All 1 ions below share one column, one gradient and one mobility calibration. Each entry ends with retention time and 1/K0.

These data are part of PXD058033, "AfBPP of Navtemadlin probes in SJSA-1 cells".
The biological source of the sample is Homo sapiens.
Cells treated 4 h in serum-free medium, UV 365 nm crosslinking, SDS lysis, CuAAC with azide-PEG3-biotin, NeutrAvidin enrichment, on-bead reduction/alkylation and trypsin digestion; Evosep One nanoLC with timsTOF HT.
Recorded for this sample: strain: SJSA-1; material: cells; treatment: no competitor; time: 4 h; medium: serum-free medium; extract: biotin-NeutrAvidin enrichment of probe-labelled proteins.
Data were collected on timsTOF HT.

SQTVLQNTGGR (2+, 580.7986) RT 4.5 min; 1/K0 = 0.895